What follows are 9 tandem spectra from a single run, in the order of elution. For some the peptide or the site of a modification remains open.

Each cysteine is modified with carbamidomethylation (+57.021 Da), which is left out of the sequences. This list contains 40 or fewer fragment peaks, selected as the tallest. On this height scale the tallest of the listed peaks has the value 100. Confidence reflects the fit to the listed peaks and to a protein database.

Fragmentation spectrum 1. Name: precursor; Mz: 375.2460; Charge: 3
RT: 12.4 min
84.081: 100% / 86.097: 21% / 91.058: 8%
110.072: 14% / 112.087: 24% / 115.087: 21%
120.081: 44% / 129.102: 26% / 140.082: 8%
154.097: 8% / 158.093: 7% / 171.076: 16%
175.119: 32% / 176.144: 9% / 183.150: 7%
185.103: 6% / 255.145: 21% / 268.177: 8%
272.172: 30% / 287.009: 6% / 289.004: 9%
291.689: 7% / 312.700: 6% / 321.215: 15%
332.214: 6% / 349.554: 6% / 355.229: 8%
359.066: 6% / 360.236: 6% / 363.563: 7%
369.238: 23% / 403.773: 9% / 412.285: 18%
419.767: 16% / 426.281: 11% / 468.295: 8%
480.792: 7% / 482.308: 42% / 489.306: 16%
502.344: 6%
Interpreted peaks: 175.119 is y1, 272.172 is y2, 482.308 is y4, 419.767 is y7++, 332.214 is y8+++, 321.215 is b5++, 426.281 is b7++, 158.093 is y1-NH3, 255.145 is y2-NH3, 489.306 is y8-NH3++, 268.177 is b2-NH3, 468.295 is b4-NH3, 312.700 is b5-NH3++, 369.238 is p-NH3+++, 84.081 is imm K-NH3, 86.097 is imm L/I, 112.087 is imm R-NH3
Peptide call: KRVTRPLPR selected as M+1
Reliability: 0.98
Next best: none in contention

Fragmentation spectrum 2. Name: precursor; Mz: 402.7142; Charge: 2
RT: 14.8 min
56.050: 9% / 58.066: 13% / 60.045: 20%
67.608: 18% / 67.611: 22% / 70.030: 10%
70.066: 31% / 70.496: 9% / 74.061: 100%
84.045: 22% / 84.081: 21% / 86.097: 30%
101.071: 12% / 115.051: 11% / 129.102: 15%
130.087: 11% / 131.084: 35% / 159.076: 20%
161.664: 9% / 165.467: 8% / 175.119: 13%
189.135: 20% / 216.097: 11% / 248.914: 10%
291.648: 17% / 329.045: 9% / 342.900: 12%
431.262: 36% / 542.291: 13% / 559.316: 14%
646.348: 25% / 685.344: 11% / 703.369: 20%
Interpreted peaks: 175.119 is y1, 431.262 is y3, 559.316 is y4, 646.348 is y5, 703.369 is y6, 159.076 is b2, 542.291 is y4-NH3, 74.061 is a1, 131.084 is a2, 216.097 is internal SQ, 60.045 is imm S, 84.045 is imm Q-NH3, 86.097 is imm L/I, 101.071 is imm Q
Peptide call: TGSQLE[+14.0157]R
Reliability: 0.80
Next best: TGSQLER[+14.0157], 0.05

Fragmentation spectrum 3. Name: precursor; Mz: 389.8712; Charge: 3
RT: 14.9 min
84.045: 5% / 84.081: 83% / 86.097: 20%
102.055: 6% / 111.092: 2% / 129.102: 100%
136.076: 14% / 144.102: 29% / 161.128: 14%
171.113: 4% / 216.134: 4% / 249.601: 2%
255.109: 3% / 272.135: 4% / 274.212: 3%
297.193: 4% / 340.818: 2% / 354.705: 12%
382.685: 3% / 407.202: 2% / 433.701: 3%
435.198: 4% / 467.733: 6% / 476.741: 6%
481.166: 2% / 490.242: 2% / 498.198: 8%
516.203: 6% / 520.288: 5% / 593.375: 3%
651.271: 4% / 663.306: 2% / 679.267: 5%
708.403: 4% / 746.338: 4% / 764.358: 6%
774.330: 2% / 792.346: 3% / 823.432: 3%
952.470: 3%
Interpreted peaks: nothing assigned
Peptide call: unknown

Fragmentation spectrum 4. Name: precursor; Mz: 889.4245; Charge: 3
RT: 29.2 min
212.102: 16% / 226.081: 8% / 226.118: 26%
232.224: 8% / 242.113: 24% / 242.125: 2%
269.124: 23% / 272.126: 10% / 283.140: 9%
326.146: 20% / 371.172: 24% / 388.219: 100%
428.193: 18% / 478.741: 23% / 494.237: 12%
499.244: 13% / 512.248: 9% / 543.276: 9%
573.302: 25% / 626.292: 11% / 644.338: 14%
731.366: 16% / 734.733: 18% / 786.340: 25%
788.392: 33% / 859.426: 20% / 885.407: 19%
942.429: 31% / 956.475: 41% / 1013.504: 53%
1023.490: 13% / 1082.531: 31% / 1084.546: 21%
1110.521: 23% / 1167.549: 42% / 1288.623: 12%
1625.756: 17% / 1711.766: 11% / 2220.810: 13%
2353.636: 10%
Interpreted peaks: 388.219 is y4, 573.302 is y6, 644.338 is y7, 731.366 is y8, 788.392 is y9, 859.426 is y10, 956.475 is y11, 478.741 is y11++, 1013.504 is y12, 1084.546 is y13, 1288.623 is y15, 786.340 is b8, 885.407 is b9, 942.429 is b10, 1110.521 is b12, 1167.549 is b13, 499.244 is y5-NH3, 1082.531 is a12, 212.102 is internal PN, 226.118 is internal GPA, 242.113 is internal QP[+15.9949], 269.124 is internal GPN, 283.140 is internal GPAG, 326.146 is internal GPNG, 494.237 is internal PAGPNG
Peptide call: GSP[+15.9949]GERGEVGPAGPNGFAGPAGSAGQP[+15.9949]GAK
Reliability: 0.60
Next best: none in contention

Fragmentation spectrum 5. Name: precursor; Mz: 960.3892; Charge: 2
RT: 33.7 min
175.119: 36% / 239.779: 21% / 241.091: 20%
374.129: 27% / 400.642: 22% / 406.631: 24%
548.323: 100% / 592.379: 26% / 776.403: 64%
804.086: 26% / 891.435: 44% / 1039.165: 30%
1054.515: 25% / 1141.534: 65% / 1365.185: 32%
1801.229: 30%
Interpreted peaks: 175.119 is y1, 548.323 is y4, 776.403 is y6, 891.435 is y7, 1054.515 is y8, 1141.534 is y9, 374.129 is b4, 241.091 is b3-H2O
Peptide call: GSNDEEM[+15.9949]SYDNNPYIR
Reliability: 0.90
Next best: none in contention

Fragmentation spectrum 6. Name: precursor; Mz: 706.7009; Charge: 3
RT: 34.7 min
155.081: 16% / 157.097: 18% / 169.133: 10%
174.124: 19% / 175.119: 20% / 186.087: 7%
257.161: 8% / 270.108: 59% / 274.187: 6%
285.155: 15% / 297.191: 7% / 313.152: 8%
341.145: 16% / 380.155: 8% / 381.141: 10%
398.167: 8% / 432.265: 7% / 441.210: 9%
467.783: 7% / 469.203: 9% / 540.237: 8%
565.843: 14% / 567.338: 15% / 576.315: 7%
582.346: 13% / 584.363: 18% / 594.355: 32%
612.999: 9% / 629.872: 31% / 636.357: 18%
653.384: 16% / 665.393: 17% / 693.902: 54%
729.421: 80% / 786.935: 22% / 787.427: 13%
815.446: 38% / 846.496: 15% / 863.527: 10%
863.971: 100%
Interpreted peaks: 175.119 is y1, 274.187 is y2, 584.363 is y5, 157.097 is b2, 285.155 is b3, 567.338 is y5-NH3, 257.161 is a3
Peptide call: VGQP[+15.9949]GDAGAAGPVAPLCPGRVR
Reliability: 0.30
Next best: none in contention

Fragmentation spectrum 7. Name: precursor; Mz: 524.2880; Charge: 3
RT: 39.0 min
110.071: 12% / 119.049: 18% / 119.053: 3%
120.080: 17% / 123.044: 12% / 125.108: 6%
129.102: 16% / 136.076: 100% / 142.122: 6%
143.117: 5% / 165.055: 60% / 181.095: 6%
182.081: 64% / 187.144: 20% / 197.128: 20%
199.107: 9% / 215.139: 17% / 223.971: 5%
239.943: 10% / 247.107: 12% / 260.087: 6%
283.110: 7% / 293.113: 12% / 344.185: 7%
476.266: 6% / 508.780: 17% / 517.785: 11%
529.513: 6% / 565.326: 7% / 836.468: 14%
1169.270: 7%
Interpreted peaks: 182.081 is y1, 215.139 is b2, 344.185 is b3, 836.468 is b7, 517.785 is b9++, 293.113 is y2-H2O, 197.128 is b2-H2O, 508.780 is b9-H2O++, 565.326 is b10-H2O++, 187.144 is a2, 199.107 is internal PT, 110.071 is imm H, 136.076 is imm Y
Peptide call: LTEIKNHPTLIEY
Reliability: 0.90
Next best: none in contention

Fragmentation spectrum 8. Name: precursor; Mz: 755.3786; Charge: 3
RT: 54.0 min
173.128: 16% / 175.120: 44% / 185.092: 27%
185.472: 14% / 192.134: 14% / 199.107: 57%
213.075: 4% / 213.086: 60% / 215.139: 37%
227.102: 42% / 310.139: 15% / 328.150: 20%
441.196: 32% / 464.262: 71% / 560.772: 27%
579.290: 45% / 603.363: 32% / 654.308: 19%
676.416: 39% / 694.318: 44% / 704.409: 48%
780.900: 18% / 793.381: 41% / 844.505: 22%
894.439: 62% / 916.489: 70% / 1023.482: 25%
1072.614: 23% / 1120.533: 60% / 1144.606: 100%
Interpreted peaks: 175.120 is y1, 464.262 is y4, 579.290 is y5, 694.318 is y6, 793.381 is y7, 894.439 is y8, 1023.482 is y9, 1120.533 is y10, 560.772 is y10++, 603.363 is b5, 704.409 is b6, 916.489 is b8, 1144.606 is b10, 676.416 is a6, 185.092 is internal PD-CO, 199.107 is internal TP, 213.086 is internal PD, 227.102 is internal PE, 310.139 is internal PET-H2O, 328.150 is internal PET
Peptide call: RIIGYTPDLDPETVDDAFAR
Reliability: 0.99
Next best: none in contention

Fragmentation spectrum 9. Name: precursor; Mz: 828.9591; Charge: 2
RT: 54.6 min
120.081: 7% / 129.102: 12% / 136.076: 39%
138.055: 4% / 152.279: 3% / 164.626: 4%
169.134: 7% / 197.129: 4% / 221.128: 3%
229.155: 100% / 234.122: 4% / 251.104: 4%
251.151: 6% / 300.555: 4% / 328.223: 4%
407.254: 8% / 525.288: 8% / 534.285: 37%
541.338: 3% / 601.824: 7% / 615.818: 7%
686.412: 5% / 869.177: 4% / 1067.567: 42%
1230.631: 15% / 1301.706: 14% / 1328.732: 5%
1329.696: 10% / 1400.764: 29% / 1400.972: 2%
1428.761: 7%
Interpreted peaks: 229.155 is y2, 328.223 is y3, 251.151 is b2, 407.254 is b3, 1067.567 is b9, 534.285 is b9++, 1230.631 is b10, 615.818 is b10++, 1329.696 is b11, 1428.761 is b12, 686.412 is b6-H2O, 1301.706 is a11, 1400.764 is a12, 169.134 is internal PV-CO, 197.129 is internal PV, 120.081 is imm F, 136.076 is imm Y
Peptide call: LHRPVTFTDYVVPL
Reliability: 0.90
Next best: none in contention

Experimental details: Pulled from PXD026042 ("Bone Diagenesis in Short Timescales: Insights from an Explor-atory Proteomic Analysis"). The sample was taken from Rattus rattus. Experimental condition: material: limb bone; extract: acid-insoluble guanidine hydrochloride extract. Protease: trypsin. Spectrometer: Q Exactive HF.